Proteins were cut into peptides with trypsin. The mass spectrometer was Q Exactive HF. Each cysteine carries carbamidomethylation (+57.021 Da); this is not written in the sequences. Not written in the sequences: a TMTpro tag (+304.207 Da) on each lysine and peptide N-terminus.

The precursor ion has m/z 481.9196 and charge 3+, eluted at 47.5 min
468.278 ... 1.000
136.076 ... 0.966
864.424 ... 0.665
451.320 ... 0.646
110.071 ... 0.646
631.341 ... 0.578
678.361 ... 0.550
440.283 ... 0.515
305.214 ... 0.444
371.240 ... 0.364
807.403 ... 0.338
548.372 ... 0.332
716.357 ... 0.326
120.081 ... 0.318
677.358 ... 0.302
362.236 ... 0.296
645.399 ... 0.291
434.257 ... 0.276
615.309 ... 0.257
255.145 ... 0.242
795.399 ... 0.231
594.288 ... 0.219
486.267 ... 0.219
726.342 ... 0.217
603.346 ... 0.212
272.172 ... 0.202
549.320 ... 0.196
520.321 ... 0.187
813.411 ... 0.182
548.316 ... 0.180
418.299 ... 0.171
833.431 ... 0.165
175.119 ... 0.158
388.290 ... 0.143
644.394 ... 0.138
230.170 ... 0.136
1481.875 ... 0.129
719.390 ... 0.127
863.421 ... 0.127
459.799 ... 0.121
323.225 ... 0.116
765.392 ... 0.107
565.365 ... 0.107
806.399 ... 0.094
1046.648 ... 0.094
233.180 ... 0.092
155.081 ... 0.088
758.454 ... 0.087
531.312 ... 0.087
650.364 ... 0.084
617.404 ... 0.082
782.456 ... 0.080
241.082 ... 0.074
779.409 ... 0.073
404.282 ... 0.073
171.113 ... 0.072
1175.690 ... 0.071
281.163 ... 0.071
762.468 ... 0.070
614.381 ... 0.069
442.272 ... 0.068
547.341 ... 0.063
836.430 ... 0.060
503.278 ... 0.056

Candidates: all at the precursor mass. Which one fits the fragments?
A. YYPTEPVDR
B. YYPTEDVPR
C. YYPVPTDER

B, namely YYPTEDVPR. How many b and y ions match? 7 for A, 9 for B and 5 for C.

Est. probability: 99%
Marked peaks:
- y1 +R, 175.119
- y2 +P, 272.172
- y3 +V, 371.240
- y4 +D, 486.267
- y5 +E, 615.309
- y6 +T, 716.357
- y7 +P, 813.411
- b1 +Y, 468.278
- b2 +Y, 631.341
- y2-NH3, 255.145
- y7-H2O, 795.399
- a1, 440.283
- a2, 603.346
- immonium Y, 136.076
- tag ion, 305.214